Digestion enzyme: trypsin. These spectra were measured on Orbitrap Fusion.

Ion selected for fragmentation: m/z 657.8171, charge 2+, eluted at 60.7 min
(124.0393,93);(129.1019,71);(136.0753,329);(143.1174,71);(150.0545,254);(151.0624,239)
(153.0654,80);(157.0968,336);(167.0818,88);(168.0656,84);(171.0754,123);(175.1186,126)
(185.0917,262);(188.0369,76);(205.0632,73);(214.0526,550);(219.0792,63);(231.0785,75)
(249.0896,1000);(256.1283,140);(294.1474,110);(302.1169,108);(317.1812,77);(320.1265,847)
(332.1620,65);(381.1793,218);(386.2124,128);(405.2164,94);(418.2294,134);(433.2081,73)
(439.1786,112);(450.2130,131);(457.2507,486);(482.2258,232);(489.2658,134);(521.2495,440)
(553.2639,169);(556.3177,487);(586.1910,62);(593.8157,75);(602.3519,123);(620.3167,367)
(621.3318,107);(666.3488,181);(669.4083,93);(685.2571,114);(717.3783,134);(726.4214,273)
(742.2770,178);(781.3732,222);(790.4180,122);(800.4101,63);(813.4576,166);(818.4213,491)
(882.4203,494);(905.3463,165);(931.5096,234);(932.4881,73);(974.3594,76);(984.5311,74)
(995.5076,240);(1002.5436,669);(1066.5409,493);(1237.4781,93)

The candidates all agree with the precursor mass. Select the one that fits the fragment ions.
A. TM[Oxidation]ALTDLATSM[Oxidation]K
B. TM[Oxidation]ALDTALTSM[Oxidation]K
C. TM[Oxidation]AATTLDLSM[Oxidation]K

Select A (TM[Oxidation]ALTDLATSM[Oxidation]K). b and y ions matched in the spectrum: 12 for A, 10 for B and 6 for C.

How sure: confident
Ion assignments: {"294.1474": "y2", "381.1793": "y3", "482.2258": "y4", "553.2639": "y5", "666.3488": "y6", "781.3732": "y7", "882.4203": "y8", "995.5076": "y9", "1066.5409": "y10", "249.0896": "b2", "320.1265": "b3", "433.2081": "b4", "129.1019": "y1-H2O", "317.1812": "y3-CH4SO", "418.2294": "y4-CH4SO", "489.2658": "y5-CH4SO", "602.3519": "y6-CH4SO", "717.3783": "y7-CH4SO", "818.4213": "y8-CH4SO", "931.5096": "y9-CH4SO", "1002.5436": "y10-CH4SO", "185.0917": "b2-CH4SO", "231.0785": "b2-H2O", "256.1283": "b3-CH4SO", "302.1169": "b3-H2O", "405.2164": "a4", "332.1620": "int(M[Oxidation]AL)"}
Probable co-eluting peptide: M[Oxidation]DEHGVGYSTSGLVAQM[Oxidation]R (3+), giving y1 175.1186, y3 450.2130, y4 521.2495, b5 586.1910, y5 620.3167, b6 685.2571, b7 742.2770, y7 790.4180, b8 905.3463, b12 1237.4781